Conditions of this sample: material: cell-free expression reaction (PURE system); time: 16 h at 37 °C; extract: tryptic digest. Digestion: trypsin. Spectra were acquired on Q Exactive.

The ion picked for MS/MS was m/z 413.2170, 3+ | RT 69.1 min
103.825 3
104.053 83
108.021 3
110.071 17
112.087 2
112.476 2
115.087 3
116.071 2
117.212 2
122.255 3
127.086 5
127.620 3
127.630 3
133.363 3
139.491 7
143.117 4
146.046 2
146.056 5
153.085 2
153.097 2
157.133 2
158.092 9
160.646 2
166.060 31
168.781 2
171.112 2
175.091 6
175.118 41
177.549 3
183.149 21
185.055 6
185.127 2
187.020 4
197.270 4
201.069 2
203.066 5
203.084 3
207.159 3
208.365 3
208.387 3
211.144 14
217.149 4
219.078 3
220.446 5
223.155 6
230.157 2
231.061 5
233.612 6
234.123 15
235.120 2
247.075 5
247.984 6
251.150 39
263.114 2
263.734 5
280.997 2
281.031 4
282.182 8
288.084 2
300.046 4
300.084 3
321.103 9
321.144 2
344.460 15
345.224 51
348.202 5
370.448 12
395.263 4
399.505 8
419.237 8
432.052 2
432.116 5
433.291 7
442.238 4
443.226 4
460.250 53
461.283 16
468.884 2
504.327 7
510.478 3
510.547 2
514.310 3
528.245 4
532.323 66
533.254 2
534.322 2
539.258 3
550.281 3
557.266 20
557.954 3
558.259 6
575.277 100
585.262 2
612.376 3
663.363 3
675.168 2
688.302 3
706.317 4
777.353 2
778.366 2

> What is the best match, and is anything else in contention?
IHPIAMDDGLR
Estimated probability: 99%

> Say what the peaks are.
104.05: M immonium, 110.07: H immonium, 112.09: R-NH3 immonium, 143.12: internal GL-CO, 157.13: internal IA-CO, 158.09: y1-NH3, 171.11: internal GL, 175.09: internal AM-CO, 175.12: y1, 183.15: internal PI-CO, 185.13: internal IA, 203.07: internal DD-CO, 203.08: internal AM, 211.14: internal PI, 219.08: internal MD-CO, 223.16: a2, 231.06: internal DD, 235.12: internal HP, 247.08: internal MD, 251.15: b2, 282.18: internal PIA, 288.08: internal DDG, 345.22: y3, 348.20: b3, 419.24: internal HPIA, 433.29: a4, 442.24: y4-H2O, 443.23: y4-NH3, 460.25: y4, 461.28: b4, 504.33: a5, 514.31: b5-H2O, 528.25: internal PIAMD, 532.32: b5, 557.27: y5-H2O, 575.28: y5, 663.36: b6, 688.30: y6-H2O, 706.32: y6, 777.35: y7

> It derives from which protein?
Elongation factor Tu (tufA, P0A6N3, Escherichia coli), residues 364 to 374.